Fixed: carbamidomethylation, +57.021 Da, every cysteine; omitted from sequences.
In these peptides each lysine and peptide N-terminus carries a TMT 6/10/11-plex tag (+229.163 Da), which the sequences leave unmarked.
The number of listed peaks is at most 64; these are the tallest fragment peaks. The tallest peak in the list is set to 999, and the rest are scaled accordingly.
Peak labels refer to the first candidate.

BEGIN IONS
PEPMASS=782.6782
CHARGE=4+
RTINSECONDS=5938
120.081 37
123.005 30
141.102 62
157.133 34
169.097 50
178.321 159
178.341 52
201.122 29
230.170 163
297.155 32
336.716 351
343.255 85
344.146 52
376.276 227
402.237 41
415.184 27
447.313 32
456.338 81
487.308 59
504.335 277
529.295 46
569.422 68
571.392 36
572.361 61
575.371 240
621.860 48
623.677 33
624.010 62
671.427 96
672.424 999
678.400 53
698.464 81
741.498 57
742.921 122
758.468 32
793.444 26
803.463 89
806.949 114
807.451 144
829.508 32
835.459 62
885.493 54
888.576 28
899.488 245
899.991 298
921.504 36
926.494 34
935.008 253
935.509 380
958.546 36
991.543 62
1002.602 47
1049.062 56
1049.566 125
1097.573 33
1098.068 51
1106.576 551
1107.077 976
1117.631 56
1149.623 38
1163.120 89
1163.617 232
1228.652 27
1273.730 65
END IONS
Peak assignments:
376.276,y1
504.335,y2
575.371,y3
672.424,y4
336.716,y4^2+
803.463,y5
402.237,y5^2+
343.255,b1
456.338,b2
569.422,b3
698.464,b4
829.508,b5
958.546,b6
621.860,b8^2+
678.400,b9^2+
742.921,b10^2+
806.949,b11^2+
835.459,b12^2+
899.488,b13^2+
935.008,b14^2+
991.543,b15^2+
1049.062,b16^2+
1106.576,b17^2+
1163.120,b18^2+
487.308,y2-17
926.494,b14-17^2+
1097.573,b17-18^2+
1098.068,b17-17^2+
141.102,int(PA-28)
169.097,int(PA)
297.155,int(PAQ)
344.146,int(IDD)
415.184,int(AIDD)
230.170,whole tag
807.451,b11^2+ isotope
899.991,b13^2+ isotope
935.509,b14^2+ isotope
1049.566,b16^2+ isotope
1107.077,b17^2+ isotope
1163.617,b18^2+ isotope
Sequence: LLIEMEQRLEQGQAIDDLMPAQK
Assignment confidence: 0.99
Mods: only the fixed ones
Chemical formula: C130[13C]8H233N33[15N]2O42S2
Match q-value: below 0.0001
Observed mass: 3126.684 Da
Order taken from the database: Q7-R8

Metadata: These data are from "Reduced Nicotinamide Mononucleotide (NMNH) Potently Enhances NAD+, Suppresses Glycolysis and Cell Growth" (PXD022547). The biological source of the sample is Homo sapiens. Proteins were digested with trypsin. Mass spectrometer: Orbitrap Fusion Lumos. Fragmentation method: HCD.